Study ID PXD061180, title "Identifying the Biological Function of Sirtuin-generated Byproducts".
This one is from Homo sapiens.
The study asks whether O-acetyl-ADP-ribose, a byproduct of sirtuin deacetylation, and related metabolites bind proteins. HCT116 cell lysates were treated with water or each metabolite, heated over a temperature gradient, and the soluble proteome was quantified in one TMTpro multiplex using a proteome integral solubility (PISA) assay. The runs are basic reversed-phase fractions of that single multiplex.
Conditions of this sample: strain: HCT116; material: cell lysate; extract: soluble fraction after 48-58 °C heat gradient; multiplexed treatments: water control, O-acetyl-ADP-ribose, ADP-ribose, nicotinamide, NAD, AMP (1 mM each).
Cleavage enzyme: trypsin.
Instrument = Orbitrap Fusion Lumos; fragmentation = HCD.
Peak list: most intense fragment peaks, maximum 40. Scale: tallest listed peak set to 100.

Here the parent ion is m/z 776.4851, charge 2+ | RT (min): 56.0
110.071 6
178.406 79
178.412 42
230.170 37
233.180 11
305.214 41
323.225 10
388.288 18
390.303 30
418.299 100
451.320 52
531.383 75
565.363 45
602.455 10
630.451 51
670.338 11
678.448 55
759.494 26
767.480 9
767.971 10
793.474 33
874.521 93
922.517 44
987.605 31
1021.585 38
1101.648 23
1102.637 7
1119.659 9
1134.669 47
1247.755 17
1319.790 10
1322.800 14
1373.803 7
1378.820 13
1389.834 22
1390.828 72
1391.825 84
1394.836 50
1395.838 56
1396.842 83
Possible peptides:
1. [TMTpro]-LLVEDINK[TMTpro], 99%
Modified residues: a TMTpro tag on the N-terminus and a TMTpro tag on K8; Formula: C58[13C]14H124N12[15N]4O20; Calculated monoisotopic mass: 1550.9529 Da; From protein: Zinc transporter ZIP10 (SLC39A10, Q9ULF5); Organism: Homo sapiens
Interpreted peaks:
- y1 +K[TMTpro], 451.320
- y2 +N, 565.363
- y3 +I, 678.448
- y4 +D, 793.474
- y5 +E, 922.517
- y6 +V, 1021.585
- y7 +L, 1134.669
- b1 +[TMTpro]-L, 418.299
- b2 +L, 531.383
- b3 +V, 630.451
- b4 +E, 759.494
- b5 +D, 874.521
- b6 +I, 987.605
- b7 +N, 1101.648
- a1, 390.303
- a3, 602.455
- parent-H2O(2+), 767.480
- parent-NH3(2+), 767.971
- cleaved tag, 305.214